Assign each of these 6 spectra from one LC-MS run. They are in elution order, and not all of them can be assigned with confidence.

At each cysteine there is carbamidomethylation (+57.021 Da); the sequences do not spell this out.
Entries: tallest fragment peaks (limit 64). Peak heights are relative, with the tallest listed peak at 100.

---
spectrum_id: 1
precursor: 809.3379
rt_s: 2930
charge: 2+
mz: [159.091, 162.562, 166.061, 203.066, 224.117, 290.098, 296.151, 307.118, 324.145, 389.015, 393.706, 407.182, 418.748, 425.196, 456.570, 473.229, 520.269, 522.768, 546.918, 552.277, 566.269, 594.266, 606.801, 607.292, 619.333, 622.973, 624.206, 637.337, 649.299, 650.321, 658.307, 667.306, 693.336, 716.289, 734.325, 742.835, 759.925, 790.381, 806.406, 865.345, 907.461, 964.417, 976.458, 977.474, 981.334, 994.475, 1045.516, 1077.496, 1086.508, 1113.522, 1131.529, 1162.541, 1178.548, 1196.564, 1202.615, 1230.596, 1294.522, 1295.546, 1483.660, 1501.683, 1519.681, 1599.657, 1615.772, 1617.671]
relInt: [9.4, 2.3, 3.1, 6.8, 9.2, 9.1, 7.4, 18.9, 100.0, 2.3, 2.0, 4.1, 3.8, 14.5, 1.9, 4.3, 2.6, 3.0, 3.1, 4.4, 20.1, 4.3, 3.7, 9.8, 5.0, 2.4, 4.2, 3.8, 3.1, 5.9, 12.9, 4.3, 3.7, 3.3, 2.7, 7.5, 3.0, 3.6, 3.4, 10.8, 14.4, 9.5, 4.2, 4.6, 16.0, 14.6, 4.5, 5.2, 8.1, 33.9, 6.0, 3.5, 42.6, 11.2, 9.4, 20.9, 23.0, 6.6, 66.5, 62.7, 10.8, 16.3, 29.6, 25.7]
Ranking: {"WHTLVNENHVS(+79.97)SD": "fair", "WHTLVNENHVSS(+79.97)D": "speculative"}
These differ only in where the modification sits.
Fragment assignments (top candidate):
324.145: b2
1113.522: b9-H2O
1617.671: p
1294.522: y11
1230.596: b10
566.269: b9++
981.334: y8
994.475: b8
425.196: b3
1196.564: y11-H3PO4
607.292: b10-NH3++
159.091: Imm-W
290.098: y3-H3PO4
296.151: a2
203.066: y2-H2O
1131.529: b9
650.321: b11-H3PO4++
619.333: b5-H2O
667.306: y12-H3PO4++
624.206: y5
976.458: b8-H2O
407.182: b3-H2O
637.337: b5
606.801: b10-H2O++
716.289: y12++
520.269: b4-H2O

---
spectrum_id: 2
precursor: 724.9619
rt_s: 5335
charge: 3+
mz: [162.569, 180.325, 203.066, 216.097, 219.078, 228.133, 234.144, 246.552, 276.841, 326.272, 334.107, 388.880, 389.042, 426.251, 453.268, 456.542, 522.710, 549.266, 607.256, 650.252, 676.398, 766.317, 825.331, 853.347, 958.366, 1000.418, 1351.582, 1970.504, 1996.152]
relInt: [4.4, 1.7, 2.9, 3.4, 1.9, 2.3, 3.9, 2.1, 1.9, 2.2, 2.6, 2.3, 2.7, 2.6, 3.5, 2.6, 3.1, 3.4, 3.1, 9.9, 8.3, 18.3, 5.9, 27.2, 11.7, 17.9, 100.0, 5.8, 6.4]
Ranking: {"RS(+79.97)SLTSMDSQFSGCWESK": "tentative", "RSS(+79.97)LTSMDSQFSGCWESK": "tentative"}
These differ only in where the modification sits.
Fragment assignments (top candidate):
853.347: y7
766.317: y6
1000.418: y8
958.366: b8
825.331: y14++
234.144: y2
549.266: y4
607.256: b5-H2O
334.107: int SMD

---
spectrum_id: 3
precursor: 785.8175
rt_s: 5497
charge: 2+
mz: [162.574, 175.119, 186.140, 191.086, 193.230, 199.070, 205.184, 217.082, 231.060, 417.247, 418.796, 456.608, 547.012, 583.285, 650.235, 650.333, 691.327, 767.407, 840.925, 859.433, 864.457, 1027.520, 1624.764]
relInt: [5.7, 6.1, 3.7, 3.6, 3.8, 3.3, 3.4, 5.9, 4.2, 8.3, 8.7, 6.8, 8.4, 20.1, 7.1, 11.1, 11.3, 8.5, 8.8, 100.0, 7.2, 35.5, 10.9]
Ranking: {"DTCS(+79.97)PAPMVDLER": "good"}
Calculated monoisotopic mass: 1569.6204 Da | Mass error: +0.0 ppm
Fragment assignments:
859.433: y7
1027.520: y9
417.247: y3
175.119: y1
217.082: b2
199.070: b2-H2O

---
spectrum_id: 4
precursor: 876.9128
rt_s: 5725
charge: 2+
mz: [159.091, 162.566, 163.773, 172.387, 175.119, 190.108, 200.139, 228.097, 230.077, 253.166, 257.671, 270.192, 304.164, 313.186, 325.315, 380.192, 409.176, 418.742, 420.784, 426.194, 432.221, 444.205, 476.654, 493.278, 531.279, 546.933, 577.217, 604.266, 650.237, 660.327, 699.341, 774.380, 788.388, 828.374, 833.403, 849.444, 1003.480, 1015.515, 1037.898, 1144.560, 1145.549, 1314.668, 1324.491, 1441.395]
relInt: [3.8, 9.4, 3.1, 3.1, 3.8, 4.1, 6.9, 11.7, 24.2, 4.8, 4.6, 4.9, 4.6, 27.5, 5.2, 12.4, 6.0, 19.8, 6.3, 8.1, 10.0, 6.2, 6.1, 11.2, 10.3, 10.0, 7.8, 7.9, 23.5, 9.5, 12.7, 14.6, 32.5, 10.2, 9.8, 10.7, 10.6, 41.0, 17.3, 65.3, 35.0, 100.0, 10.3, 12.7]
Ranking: {"S(+79.97)SAIGIENIQEVQER": "tentative", "SS(+79.97)AIGIENIQEVQER": "tentative"}
These differ only in where the modification sits.
Fragment assignments (top candidate):
1314.668: y11
1144.560: y9
1015.515: y8
788.388: y6
228.097: b3-H3PO4
531.279: y4
432.221: y3
660.327: y5
304.164: y2
175.119: y1

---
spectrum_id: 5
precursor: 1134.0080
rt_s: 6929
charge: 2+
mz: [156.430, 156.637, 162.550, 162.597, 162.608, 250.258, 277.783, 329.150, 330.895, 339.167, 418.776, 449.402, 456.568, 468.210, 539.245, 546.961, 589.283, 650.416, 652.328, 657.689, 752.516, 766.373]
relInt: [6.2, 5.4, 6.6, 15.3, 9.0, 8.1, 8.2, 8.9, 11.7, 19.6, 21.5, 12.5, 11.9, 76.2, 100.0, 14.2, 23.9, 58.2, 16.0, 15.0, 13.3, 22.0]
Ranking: {"(-17.03)-QVQEAIGGISSSAQATS(+79.97)PTDEK": "tentative", "(-17.03)-QVQEAIGGISSSAQAT(+79.97)SPTDEK": "speculative", "(-17.03)-QVQEAIGGIS(+79.97)SSAQATSPTDEK": "speculative", "(-17.03)-QVQEAIGGISSS(+79.97)AQATSPTDEK": "speculative"}
These differ only in where the modification sits.
Fragment assignments (top candidate):
539.245: b5
468.210: b4
589.283: y5
766.373: b8
339.167: b3
652.328: b6

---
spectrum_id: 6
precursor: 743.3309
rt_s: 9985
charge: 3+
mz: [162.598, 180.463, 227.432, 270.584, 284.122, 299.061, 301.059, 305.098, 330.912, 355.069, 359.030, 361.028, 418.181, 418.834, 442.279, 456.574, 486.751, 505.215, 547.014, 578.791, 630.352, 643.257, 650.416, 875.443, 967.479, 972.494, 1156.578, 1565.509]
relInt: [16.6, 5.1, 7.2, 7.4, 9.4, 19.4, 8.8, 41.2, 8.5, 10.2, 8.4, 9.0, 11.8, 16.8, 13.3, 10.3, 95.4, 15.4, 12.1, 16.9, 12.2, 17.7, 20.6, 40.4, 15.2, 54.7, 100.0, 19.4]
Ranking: {"(+42.01)-MMLSSS(+79.97)VDVPSPGGMSTVAPR": "tentative", "(+42.01)-MMLSS(+79.97)SVDVPSPGGMSTVAPR": "tentative", "(+42.01)-MMLS(+79.97)SSVDVPSPGGMSTVAPR": "speculative"}
These differ only in where the modification sits.
Fragment assignments (top candidate):
1156.578: y12
486.751: y10++
972.494: y10
305.098: b2
875.443: y9
578.791: y12++
505.215: b4
442.279: y4
630.352: y6
418.181: b3

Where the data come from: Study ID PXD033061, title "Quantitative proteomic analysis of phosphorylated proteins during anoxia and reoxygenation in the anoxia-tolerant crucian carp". The biological source of the sample is Carassius carassius. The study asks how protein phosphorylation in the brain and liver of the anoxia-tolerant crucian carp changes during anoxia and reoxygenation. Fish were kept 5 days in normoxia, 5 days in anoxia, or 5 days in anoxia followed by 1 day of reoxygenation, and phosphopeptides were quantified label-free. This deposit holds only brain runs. The proteins had been digested by trypsin. Instrument used: Q Exactive.